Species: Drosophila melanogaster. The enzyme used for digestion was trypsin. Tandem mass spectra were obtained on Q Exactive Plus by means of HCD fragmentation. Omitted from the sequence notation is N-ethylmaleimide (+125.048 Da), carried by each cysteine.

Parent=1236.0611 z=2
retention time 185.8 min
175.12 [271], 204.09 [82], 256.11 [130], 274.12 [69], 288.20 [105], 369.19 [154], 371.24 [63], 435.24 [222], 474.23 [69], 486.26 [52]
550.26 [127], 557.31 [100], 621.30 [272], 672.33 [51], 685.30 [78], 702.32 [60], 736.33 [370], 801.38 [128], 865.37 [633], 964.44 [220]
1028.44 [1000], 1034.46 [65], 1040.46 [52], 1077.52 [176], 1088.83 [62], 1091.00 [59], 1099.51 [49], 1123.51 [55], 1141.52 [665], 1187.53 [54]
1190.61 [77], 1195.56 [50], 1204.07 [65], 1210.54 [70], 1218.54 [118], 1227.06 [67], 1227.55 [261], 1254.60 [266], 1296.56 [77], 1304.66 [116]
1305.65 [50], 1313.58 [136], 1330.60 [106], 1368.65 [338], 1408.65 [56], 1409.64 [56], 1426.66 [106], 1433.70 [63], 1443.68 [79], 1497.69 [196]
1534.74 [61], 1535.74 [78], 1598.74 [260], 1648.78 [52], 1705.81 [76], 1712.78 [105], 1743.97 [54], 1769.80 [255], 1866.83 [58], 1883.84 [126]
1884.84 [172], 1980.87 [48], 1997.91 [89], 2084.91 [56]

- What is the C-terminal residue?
  R (arginine).

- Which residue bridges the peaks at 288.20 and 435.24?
  Difference 147.04, in line with methionine (M) with oxidation (residue mass 147.04).

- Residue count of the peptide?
  21 amino acid residues.

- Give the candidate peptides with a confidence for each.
  WSLSNNGNTENLLYEDADM[Oxidation]LR (99%)

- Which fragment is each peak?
  y1: 175.12
b2-H2O: 256.11
b2: 274.12
y2: 288.20
b3-H2O: 369.19
y3-CH4SO: 371.24
y3: 435.24
b4: 474.23
y4-CH4SO: 486.26
y4: 550.26
y5-CH4SO: 557.31
y5: 621.30
y6-CH4SO: 672.33
b6-NH3: 685.30
b6: 702.32
y6: 736.33
y7-CH4SO: 801.38
y7: 865.37
y8-CH4SO: 964.44
y8: 1028.44
y18-NH3^2: 1034.46
y9-CH4SO: 1077.52
y19-NH3^2: 1091.00
y19^2: 1099.51
y9-H2O: 1123.51
y9: 1141.52
y10-CH4SO: 1190.61
precursor-H2O^2: 1227.06
precursor-NH3^2: 1227.55
y10: 1254.60
b12-NH3: 1313.58
b12: 1330.60
y11: 1368.65
b13-NH3: 1426.66
y12-CH4SO: 1433.70
b13: 1443.68
y12: 1497.69
y13-CH4SO: 1534.74
y13-CH4SO isotope: 1535.74
y13: 1598.74
y14-CH4SO: 1648.78
y15-CH4SO: 1705.81
y14: 1712.78
y15: 1769.80
y16-NH3: 1866.83
y16: 1883.84
y16 isotope: 1884.84
y17-NH3: 1980.87
y18: 2084.91

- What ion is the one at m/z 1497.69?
  The peak at m/z 1497.69 belongs to y12, i.e. the last 12 residues (ENLLYEDADMLR), charge 1+.

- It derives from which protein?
  Nuclear pore complex protein Nup133 (Nup133, Q9VCW3), residues 314 to 334.